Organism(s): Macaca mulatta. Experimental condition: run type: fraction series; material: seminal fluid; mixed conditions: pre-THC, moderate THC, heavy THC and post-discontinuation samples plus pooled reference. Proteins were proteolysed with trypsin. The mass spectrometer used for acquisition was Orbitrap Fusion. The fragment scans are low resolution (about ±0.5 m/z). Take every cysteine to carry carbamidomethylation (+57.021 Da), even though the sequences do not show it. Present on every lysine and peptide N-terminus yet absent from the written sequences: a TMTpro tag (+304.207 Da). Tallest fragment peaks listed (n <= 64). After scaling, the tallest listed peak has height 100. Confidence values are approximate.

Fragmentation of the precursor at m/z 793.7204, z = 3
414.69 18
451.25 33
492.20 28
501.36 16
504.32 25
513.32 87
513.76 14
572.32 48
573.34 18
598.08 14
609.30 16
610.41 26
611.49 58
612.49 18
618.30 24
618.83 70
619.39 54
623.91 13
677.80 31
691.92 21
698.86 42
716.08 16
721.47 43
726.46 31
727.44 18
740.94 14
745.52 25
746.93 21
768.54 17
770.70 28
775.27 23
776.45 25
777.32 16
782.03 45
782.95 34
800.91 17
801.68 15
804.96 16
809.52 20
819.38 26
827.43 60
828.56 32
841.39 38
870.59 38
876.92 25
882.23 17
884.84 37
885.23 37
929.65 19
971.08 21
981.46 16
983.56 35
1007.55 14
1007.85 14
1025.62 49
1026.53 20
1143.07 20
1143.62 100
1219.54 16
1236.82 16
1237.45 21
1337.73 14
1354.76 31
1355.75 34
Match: LQCYNCPNPTTDCK, probability 99%
Mods: only the fixed ones; Calculated mass: 2378.1314 Da; Precursor mass error: +3.3 ppm; Bonds covered: 7 of 13; Measured neutral mass: 2378.139 Da
Annotation: 451.25 (y1) | 513.32 (y6++) | 611.49 (y2) | 612.49 (y2 iso1) | 618.83 (y8++) | 677.80 (b8++) | 698.86 (y9++) | 726.46 (y3) | 727.44 (y3 iso1) | 746.93 (y10-H2O++) | 809.52 (y4-H2O) | 827.43 (y4 or b11++) | 884.84 (b12++) | 981.46 (y13++) | 983.56 (b5) | 1007.55 (y6-H2O) | 1025.62 (y6) | 1026.53 (y6 iso1) | 1143.62 (b6) | 1236.82 (y8) | 1354.76 (b8)